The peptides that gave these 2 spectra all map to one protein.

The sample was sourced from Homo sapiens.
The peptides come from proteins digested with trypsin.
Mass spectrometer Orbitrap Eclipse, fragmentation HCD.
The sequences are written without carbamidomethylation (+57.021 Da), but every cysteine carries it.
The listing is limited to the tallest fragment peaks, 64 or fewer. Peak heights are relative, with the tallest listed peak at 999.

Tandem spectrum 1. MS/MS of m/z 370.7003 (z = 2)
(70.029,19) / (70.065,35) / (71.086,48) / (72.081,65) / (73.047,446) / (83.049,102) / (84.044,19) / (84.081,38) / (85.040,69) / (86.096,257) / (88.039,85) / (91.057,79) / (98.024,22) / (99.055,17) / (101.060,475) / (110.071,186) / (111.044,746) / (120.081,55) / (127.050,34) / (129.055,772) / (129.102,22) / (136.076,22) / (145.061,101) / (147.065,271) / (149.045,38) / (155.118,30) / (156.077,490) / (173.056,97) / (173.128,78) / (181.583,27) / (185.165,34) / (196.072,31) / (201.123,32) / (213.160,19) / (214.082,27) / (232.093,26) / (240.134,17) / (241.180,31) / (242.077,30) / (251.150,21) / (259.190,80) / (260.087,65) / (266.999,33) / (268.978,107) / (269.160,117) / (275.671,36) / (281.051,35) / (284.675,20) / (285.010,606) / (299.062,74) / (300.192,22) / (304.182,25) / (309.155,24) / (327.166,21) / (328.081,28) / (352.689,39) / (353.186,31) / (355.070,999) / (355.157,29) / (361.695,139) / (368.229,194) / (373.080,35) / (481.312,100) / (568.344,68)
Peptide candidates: {"DGSIVIH": "95%"}
Peak labels:
(70.029,19) "?" / (70.065,35) "?" / (71.086,48) "?" / (72.081,65) "Imm-V" / (73.047,446) "?" / (83.049,102) "?" / (84.044,19) "?" / (84.081,38) "?" / (85.040,69) "?" / (86.096,257) "Imm-L/I" / (88.039,85) "a1" / (91.057,79) "?" / (98.024,22) "?" / (99.055,17) "?" / (101.060,475) "?" / (110.071,186) "Imm-H" / (111.044,746) "?" / (120.081,55) "?" / (127.050,34) "?" / (129.055,772) "?" / (129.102,22) "?" / (136.076,22) "?" / (145.061,101) "a2" / (147.065,271) "?" / (149.045,38) "?" / (155.118,30) "?" / (156.077,490) "y1" / (173.056,97) "b2" / (173.128,78) "?" / (181.583,27) "?" / (185.165,34) "?" / (196.072,31) "?" / (201.123,32) "?" / (213.160,19) "?" / (214.082,27) "?" / (232.093,26) "a3" / (240.134,17) "?" / (241.180,31) "?" / (242.077,30) "b3-18" / (251.150,21) "y2-18" / (259.190,80) "?" / (260.087,65) "b3" / (266.999,33) "?" / (268.978,107) "?" / (269.160,117) "y2" / (275.671,36) "y5-18^2" / (281.051,35) "?" / (284.675,20) "y5^2" / (285.010,606) "?" / (299.062,74) "?" / (300.192,22) "internal SIV" / (304.182,25) "y6-18^2" / (309.155,24) "?" / (327.166,21) "?" / (328.081,28) "?" / (352.689,39) "?" / (353.186,31) "?" / (355.070,999) "?" / (355.157,29) "b4-18" / (361.695,139) "parent-18^2" / (368.229,194) "y3" / (373.080,35) "?" / (481.312,100) "y4" / (568.344,68) "y5"

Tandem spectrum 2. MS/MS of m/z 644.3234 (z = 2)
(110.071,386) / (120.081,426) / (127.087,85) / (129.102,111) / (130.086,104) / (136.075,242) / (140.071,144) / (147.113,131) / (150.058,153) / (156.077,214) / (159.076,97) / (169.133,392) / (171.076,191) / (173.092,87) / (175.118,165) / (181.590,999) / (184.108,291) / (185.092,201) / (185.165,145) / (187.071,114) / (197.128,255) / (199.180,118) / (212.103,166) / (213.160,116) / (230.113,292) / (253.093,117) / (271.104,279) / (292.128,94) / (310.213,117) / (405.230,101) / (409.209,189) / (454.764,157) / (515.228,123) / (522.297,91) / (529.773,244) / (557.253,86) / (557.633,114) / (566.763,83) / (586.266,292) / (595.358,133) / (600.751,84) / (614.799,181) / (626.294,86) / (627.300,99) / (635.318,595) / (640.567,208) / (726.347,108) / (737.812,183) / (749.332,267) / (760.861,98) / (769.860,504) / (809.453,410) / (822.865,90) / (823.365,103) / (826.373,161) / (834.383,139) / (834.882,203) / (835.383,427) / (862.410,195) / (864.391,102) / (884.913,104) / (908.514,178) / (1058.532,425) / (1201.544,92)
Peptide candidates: {"QTPVLYAMLDH": "99%"}
Peak labels:
(110.071,386) "Imm-H" / (120.081,426) "?" / (127.087,85) "?" / (129.102,111) "?" / (130.086,104) "?" / (136.075,242) "Imm-Y" / (140.071,144) "?" / (147.113,131) "?" / (150.058,153) "?" / (156.077,214) "y1" / (159.076,97) "?" / (169.133,392) "?" / (171.076,191) "?" / (173.092,87) "?" / (175.118,165) "?" / (181.590,999) "?" / (184.108,291) "?" / (185.092,201) "?" / (185.165,145) "?" / (187.071,114) "?" / (197.128,255) "?" / (199.180,118) "?" / (212.103,166) "b2-18" / (213.160,116) "?" / (230.113,292) "b2" / (253.093,117) "y2-18" / (271.104,279) "y2" / (292.128,94) "?" / (310.213,117) "internal PVL" / (405.230,101) "?" / (409.209,189) "b4-17" / (454.764,157) "?" / (515.228,123) "y4" / (522.297,91) "b5-17" / (529.773,244) "y9^2" / (557.253,86) "?" / (557.633,114) "?" / (566.763,83) "?" / (586.266,292) "y5" / (595.358,133) "?" / (600.751,84) "?" / (614.799,181) "?" / (626.294,86) "?" / (627.300,99) "?" / (635.318,595) "parent-18^2" / (640.567,208) "?" / (726.347,108) "?" / (737.812,183) "?" / (749.332,267) "y6" / (760.861,98) "?" / (769.860,504) "?" / (809.453,410) "?" / (822.865,90) "?" / (823.365,103) "?" / (826.373,161) "?" / (834.383,139) "?" / (834.882,203) "?" / (835.383,427) "?" / (862.410,195) "y7" / (864.391,102) "?" / (884.913,104) "?" / (908.514,178) "?" / (1058.532,425) "y9" / (1201.544,92) "?"

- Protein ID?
  Myelin protein P0 (MPZ, P25189).

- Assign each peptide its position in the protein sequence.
  DGSIVIH (109-115), QTPVLYAMLDH (215-225).

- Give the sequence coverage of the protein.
  Covered: 18 of 248 residues = 7%.